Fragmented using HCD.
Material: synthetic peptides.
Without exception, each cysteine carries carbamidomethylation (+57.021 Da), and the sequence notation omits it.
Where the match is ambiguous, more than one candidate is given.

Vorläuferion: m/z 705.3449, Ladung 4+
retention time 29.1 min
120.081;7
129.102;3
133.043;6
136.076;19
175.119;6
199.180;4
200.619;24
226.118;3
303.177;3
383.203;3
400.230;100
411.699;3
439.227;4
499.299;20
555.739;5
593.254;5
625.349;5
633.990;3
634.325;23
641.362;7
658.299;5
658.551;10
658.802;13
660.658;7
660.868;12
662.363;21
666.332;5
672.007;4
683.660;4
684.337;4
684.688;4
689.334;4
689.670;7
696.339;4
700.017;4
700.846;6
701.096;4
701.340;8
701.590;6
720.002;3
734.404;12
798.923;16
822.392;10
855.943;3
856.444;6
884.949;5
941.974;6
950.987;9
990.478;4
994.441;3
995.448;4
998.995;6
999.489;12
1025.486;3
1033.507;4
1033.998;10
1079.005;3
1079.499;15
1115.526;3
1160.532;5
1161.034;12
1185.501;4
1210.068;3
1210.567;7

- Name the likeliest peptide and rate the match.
  TSLHGKPKTDIAAFENGGGDCYVPQR (very high)

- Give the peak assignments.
  400.230,y3
200.619,y3²⁺
662.363,y5
499.299,y4
136.076,immonium Y
798.923,b15²⁺
999.489,b20²⁺ isotope
660.868,b13²⁺
1161.034,b22²⁺ isotope
734.404,b14²⁺
822.392,y6
701.340,precursor-H2O⁴⁺ 2nd isotope
1210.567,b23²⁺ isotope
120.081,immonium F
856.444,b16²⁺ isotope
701.590,precursor-H2O⁴⁺ 3rd isotope
998.995,b20²⁺
700.846,precursor-H2O⁴⁺
175.119,y1
133.043,immonium C(cam)
625.349,b12²⁺
1160.532,b22²⁺
666.332,b20³⁺
701.096,precursor-H2O⁴⁺ isotope
439.227,b4
990.478,b20-NH3²⁺
995.448,y8 isotope
1210.068,b23²⁺
303.177,y2
226.118,PQ internal
994.441,y8
1079.005,b21²⁺
855.943,b16²⁺
383.203,y3-NH3
411.699,y6²⁺

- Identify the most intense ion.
  Assignment for m/z 400.230: y3, i.e. the last 3 residues (PQR), charge 1+.

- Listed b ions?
  b4, b12, b13, b14, b15, b16, b20, b21, b22 and b23.